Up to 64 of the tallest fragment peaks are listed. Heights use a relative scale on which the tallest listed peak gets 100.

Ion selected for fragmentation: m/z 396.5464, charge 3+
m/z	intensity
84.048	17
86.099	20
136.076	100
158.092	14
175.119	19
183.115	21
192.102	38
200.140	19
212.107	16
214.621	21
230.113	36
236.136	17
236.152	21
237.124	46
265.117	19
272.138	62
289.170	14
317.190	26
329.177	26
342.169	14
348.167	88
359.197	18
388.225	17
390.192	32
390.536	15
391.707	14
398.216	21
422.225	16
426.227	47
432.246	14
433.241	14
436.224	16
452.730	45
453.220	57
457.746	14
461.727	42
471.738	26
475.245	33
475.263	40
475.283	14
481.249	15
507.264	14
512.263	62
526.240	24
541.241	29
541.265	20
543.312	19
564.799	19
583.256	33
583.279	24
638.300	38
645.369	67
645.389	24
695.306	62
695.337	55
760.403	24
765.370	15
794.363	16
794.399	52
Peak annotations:
mz,ion
175.119,y1 +R
317.190,y3 +AA
388.225,y4 +A
475.263,y5 +S
645.369,y7 +GL
760.403,y8 +D
214.621,b3++ +RRD
272.138,b4++ +D
436.224,b8++
471.738,b9++ +A
507.264,b10++ +A
158.092,y1-NH3
526.240,b4-NH3
583.256,b5-NH3
390.536,precursor-H2O+++
230.113,int. SAA
86.099,L/I immonium
Peptide: RRDDGLSAAAR
Probability: 0.99
PTMs: none
Formula: C46H82N20O17
Calculated mass: 1186.6167 Da
Mass error: +0.6 ppm
Cleavages seen: 7 of 10
Protein's organism: Homo sapiens
Precursor neutral mass: 1186.617 Da

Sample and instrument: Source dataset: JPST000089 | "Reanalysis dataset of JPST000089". The specimen is from Homo sapiens. Fibroblast protein digest analysed without prefractionation on a 2 m monolithic silica C18 capillary column, TripleTOF 5600; searched with ProteinPilot, X!Tandem and Comet against UniProt/Swiss-Prot human, 1% FDR by target-decoy. Conditions of this sample: strain: TIG-120; material: dermal fibroblast cells. The protease used was trypsin. Instrument: TripleTOF 5600.